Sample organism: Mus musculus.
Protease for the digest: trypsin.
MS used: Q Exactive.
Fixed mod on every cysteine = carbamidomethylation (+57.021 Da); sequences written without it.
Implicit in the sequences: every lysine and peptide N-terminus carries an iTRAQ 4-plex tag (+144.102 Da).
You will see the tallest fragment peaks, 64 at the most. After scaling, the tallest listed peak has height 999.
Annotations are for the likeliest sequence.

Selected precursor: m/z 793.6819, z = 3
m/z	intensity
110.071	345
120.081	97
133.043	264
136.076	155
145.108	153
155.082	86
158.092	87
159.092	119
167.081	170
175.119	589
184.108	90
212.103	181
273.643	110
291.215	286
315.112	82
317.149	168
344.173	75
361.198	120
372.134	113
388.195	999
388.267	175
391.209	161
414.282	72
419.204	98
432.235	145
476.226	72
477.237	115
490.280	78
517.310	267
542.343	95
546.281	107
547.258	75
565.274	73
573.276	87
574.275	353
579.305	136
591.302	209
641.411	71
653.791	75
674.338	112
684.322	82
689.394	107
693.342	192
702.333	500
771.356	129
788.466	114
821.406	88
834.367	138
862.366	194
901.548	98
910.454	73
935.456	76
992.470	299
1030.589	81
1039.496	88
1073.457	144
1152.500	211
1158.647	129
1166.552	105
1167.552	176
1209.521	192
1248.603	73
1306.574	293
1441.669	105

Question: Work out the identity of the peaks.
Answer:
- 388.20: b3
- 175.12: y1
- 702.33: b5
- 574.28: b4
- 992.47: y8
- 1306.57: y11
- 133.04: imm(C(cam))
- 1152.50: y9
- 862.37: b6
- 693.34: y5
- 1209.52: y10
- 212.10: int(PN)
- 145.11: whole tag
- 432.24: y3
- 1073.46: b8
- 834.37: a6
- 579.31: y4
- 361.20: y2
- 159.09: imm(W)
- 372.13: int(CPN)
- 674.34: a5
- 546.28: a4
- 120.08: imm(F)
- 184.11: int(PN-28)
- 821.41: y6
- 158.09: y1-17
- 155.08: int(PG)
- 684.32: b5-18
- 315.11: int(PGC)
- 935.46: y7
- 653.79: y11^2
- 344.17: y2-17

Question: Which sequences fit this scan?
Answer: AGDWQCPNPGCGNQNFAWR (very high)

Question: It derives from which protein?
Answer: RNA-binding protein EWS (Ewsr1, Q61545), residues 518 to 536.

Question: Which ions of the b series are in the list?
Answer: b3, b4, b5, b6 and b8.